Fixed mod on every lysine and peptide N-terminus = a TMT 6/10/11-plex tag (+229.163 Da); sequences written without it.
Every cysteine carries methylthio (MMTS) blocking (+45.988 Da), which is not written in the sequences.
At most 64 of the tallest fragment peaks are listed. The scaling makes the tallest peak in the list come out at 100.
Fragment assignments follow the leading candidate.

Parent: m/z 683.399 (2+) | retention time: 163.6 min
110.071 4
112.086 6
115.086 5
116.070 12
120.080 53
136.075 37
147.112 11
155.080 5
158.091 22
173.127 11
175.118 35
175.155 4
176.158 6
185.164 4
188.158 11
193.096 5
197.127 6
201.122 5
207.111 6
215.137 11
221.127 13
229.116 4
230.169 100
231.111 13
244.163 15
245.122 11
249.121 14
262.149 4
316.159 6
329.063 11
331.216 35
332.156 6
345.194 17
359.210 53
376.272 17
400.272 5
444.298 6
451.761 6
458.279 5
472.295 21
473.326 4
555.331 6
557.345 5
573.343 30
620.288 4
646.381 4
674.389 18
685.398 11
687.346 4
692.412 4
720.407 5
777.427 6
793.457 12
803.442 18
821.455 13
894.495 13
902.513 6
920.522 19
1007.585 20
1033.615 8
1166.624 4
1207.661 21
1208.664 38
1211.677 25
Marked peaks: 175.118 = y1 +R; 262.149 = y2 +S; 646.381 = y6; 793.457 = y7 +F; 894.495 = y8 +T; 1007.585 = y9 +I; 359.210 = b1 +E; 472.295 = b2 +I; 573.343 = b3 +T; 720.407 = b4 +F; 821.455 = b5 +T; 920.522 = b6 +V; 1033.615 = b7 +L; 158.091 = y1-NH3; 245.122 = y2-NH3; 316.159 = y3-NH3; 555.331 = b3-H2O; 803.442 = b5-H2O; 902.513 = b6-H2O; 331.216 = a1; 444.298 = a2; 692.412 = a4; 674.389 = parent-H2O^2; 173.127 = int TV-CO; 197.127 = int IT-H2O; 201.122 = int TV; 215.137 = int IT; 221.127 = int TF-CO; 231.111 = int TF-H2O; 249.121 = int TF; 112.086 = imm R-NH3; 120.080 = imm F; 230.169 = whole tag
Rank 1: EITFTVLASR
Confidence in the match: secure
Intensity explained: 65% | Cleavages seen: 9 of 9 | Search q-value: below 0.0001 | Precursor neutral mass: 1364.783 Da

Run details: Species in the dataset: Mus musculus and Rattus norvegicus. The peptides result from digestion with trypsin. Instrument used: Q Exactive HF.